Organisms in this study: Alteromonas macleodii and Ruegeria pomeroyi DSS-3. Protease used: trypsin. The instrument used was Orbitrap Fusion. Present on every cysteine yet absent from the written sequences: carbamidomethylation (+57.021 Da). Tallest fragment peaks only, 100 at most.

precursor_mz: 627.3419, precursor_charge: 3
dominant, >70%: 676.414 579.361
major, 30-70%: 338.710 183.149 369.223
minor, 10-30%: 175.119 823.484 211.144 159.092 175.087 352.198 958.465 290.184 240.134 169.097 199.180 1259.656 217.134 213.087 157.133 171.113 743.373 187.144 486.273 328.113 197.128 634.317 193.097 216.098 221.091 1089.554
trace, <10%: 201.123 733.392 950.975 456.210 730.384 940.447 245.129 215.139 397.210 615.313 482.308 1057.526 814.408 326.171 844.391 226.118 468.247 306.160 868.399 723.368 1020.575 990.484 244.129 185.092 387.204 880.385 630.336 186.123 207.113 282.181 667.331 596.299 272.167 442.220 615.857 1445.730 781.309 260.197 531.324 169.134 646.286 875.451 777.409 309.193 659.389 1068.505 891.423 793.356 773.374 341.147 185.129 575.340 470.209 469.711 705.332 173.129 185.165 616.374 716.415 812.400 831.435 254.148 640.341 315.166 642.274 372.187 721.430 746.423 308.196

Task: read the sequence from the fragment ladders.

Precursor m/z 627.3419, charge 3+, neutral mass 1879.004 Da.

From a start of water plus a proton (19.018), the y ions read from the C-terminal end:
y1 175.119: +156.101 = R
y3 369.223: +194.104 = a gap consistent with P + P
y4 482.308: +113.085 = L/I
y5 579.361: +97.053 = P
y6 676.414: +97.053 = P
y7 823.484: +147.070 = F
Subtract the last y ion from the whole peptide (MH+): 1056.53 = a gap (residues unknown)

The b-ion series, read from the N-terminus, with a start of 1.007 (one proton):
b2 245.129: +244.122 = a gap that may be F + P, or L/I + M (this step gives no order)
b4 387.204: +142.075 = a gap consistent with A + A
b5 486.273: +99.069 = V
b6 615.313: +129.040 = E
b7 743.373: +128.060 = Q
b8 814.408: +71.035 = A
b10 958.465: +144.057 = a gap that may be G + S (this step gives no order)
b11 1057.526: +99.061 = V

Partial sequence: [gap 244.122][gap 142.075]VEQA[gap 144.057]VFPPL[gap 194.104]R. Each L may be isoleucine.

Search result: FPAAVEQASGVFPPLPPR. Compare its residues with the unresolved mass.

244.122 = FP (calculated 244.121)
142.075 = AA (calculated 142.074)
144.057 = SG (calculated 144.053)
194.104 = PP (calculated 194.106)
Calculated mass 1878.999 Da; observed 1879.004 Da.

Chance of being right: 0.99
Peak annotations: 676.414 [y6] | 579.361 [y5] | 338.710 [y6^2] | 183.149 [int(PL-28)] | 369.223 [y3] | 175.119 [y1] | 823.484 [y7] | 211.144 [int(PL)] | 352.198 [y3-17] | 958.465 [b10] | 290.184 [y5^2] | 240.134 [int(PAA)] | 169.097 [int(PA)] | 217.134 [a2] | 171.113 [int(AV)] | 743.373 [b7] | 486.273 [b5] | 216.098 [int(ASG)] | 940.447 [b10-18] | 245.129 [b2] | 615.313 [b6] | 482.308 [y4] | 1057.526 [b11] | 814.408 [b8] | 226.118 [int(SGV-18)] | 468.247 [int(PAAVE)] | 244.129 [int(SGV)] | 387.204 [b4] | 659.389 [y6-17] | 315.166 [int(ASGV)] | 308.196 [int(PPL)]